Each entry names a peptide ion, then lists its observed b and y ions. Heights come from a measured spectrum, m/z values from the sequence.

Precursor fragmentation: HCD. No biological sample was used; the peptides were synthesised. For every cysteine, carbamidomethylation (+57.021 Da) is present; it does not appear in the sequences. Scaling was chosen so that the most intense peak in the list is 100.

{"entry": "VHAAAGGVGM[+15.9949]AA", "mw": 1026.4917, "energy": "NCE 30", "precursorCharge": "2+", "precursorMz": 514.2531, "mass": [161.092, 237.135, 282.648, 308.127, 308.172, 332.182, 360.693, 365.149, 379.209, 434.211, 450.246, 464.217, 469.729, 507.267, 564.289, 578.260, 663.357, 720.379, 867.414], "intensity": [33, 25, 1, 10, 14, 14, 56, 10, 12, 46, 13, 2, 3, 6, 29, 2, 34, 100, 29], "assignment": ["y2", "b2", "b7++", "y3", "b3", "b8++", "b9++", "y4", "b4", "b10++", "b5", "y5", "b11++", "b6", "b7", "y7", "b8", "b9", "b10"]}

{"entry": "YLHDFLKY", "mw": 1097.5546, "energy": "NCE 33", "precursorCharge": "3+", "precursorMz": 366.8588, "mass": [182.081, 207.610, 265.124, 310.176, 411.711, 414.214, 423.260, 459.248, 468.253, 529.241, 570.329, 676.309, 685.356, 822.414], "intensity": [87, 3, 5, 100, 66, 16, 16, 5, 16, 16, 8, 5, 19, 6], "assignment": ["y1", "b3++", "b4++", "y2", "y6++", "b3", "y3", "b7++", "y7++", "b4", "y4", "b5", "y5", "y6"]}

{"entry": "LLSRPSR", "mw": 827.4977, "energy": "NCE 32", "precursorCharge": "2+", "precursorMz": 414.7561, "mass": [175.119, 227.175, 301.672, 358.214, 359.204, 470.309, 602.337, 654.393, 715.421], "intensity": [92, 43, 16, 32, 100, 27, 24, 27, 16], "assignment": ["y1", "b2", "y5++", "y6++", "y3", "b4", "y5", "b6", "y6"]}

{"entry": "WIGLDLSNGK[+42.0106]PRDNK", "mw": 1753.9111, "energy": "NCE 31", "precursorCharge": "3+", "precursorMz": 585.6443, "mass": [147.113, 261.156, 300.171, 357.192, 529.273, 585.815, 612.325, 629.337, 643.328, 699.870, 728.381, 784.923, 785.419, 799.442, 856.464, 970.506, 1057.538, 1170.623], "intensity": [8, 19, 10, 3, 14, 29, 4, 42, 21, 12, 100, 26, 10, 2, 20, 19, 32, 3], "assignment": ["y1", "y2", "b2", "b3", "y9++", "y10++", "b11++", "y5", "y11++", "y12++", "y13++", "y14++", "b7", "y6", "y7", "y8", "y9", "y10"]}